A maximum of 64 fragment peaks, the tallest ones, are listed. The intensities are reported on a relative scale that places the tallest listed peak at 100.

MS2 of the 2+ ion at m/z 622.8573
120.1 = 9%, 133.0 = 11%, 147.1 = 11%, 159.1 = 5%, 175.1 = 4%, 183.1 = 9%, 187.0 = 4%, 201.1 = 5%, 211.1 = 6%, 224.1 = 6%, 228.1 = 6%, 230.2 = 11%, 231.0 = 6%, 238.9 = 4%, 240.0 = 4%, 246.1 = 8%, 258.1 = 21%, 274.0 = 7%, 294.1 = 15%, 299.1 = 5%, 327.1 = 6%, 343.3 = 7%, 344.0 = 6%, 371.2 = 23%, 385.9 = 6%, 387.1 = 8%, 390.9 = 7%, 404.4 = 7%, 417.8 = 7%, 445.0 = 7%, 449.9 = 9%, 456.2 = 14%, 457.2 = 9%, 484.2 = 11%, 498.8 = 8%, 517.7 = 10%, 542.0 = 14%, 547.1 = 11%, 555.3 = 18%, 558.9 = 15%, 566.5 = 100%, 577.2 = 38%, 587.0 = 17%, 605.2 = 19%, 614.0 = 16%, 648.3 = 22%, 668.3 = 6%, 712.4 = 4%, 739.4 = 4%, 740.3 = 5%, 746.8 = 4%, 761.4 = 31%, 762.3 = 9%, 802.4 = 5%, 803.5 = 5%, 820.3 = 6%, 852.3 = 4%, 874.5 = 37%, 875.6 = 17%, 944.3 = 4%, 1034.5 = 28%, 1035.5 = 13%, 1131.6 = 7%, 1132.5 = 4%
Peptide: IPC[Carbamidomethyl]LLAPSVFK (0.99)
Modifications: carbamidomethylation on C3
Formula: C59H97N13O14S
Calculated monoisotopic mass: 1243.6999 Da
Bond coverage: 9 of 10
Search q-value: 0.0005
Taxon: Homo sapiens
Neutral mass: 1243.700 Da
Peaks accounted for: 147.1 (y1), 294.1 (y2), 577.2 (y5), 648.3 (y6), 761.4 (y7), 874.5 (y8), 1034.5 (y9), 517.7 (y9 2+), 1131.6 (y10), 566.5 (y10 2+), 211.1 (b2), 371.2 (b3), 484.2 (b4), 668.3 (b6), 852.3 (b8), 183.1 (a2), 456.2 (a4), 614.0 (precursor-H2O 2+), 120.1 (Imm-F), 762.3 (y7 isotope), 875.6 (y8 isotope), 1035.5 (y9 isotope), 1132.5 (y10 isotope)

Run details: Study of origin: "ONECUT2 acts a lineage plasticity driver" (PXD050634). The specimen is from Homo sapiens. Conditions of this sample: treatment: Myc-Trap pull-down (bait ONECUT2-myc); extract: Myc-Trap immunoprecipitate, in-gel tryptic digest. The proteins underwent trypsin digestion. Spectrometer: Orbitrap Fusion Lumos. Fragment masses are of low resolution, good to about 0.5 m/z.